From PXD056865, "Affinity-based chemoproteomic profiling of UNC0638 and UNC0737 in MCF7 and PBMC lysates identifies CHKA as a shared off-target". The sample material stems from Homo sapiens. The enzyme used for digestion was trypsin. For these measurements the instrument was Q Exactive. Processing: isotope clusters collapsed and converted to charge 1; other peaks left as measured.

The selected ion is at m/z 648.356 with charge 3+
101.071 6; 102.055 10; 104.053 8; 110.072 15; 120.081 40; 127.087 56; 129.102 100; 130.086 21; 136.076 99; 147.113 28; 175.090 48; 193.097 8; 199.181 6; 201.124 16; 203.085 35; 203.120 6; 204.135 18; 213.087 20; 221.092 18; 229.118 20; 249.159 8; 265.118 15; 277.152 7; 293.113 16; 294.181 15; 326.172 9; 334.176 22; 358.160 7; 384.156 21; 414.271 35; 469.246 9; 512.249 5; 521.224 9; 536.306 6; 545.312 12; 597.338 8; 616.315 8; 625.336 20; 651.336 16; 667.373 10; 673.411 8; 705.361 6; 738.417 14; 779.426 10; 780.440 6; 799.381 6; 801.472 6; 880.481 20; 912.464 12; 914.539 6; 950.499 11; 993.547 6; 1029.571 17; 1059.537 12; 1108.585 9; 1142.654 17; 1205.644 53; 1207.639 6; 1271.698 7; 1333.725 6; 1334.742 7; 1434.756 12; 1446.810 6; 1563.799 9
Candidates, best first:
1. KYGYILPDITKDELFK (confidence 99%)
Modified residues: none; Elemental formula: C93H143N19O26; Calculated mass: 1942.0452 Da; Protein: Large ribosomal subunit protein uL15m (MRPL15, Q9P015); Position in protein: 239-254; Order not shown by the fragments: K1-Y4
Fragment annotation: {"129.102": "y1-H2O", "136.076": "imm(Y)", "1205.644": "y10", "120.081": "imm(F)", "147.113": "y1", "334.176": "int. GYI", "384.156": "int. YGY", "130.086": "y1-NH3", "880.481": "y7", "625.336": "b5", "204.135": "y3²⁺", "651.336": "y5", "294.181": "y2", "738.417": "b6", "950.499": "b8", "102.055": "imm(E)", "779.426": "y6", "326.172": "y5²⁺", "1108.585": "y9", "597.338": "a5", "358.160": "int. DEL", "277.152": "y2-NH3", "536.306": "y4", "993.547": "y8", "512.249": "b4"}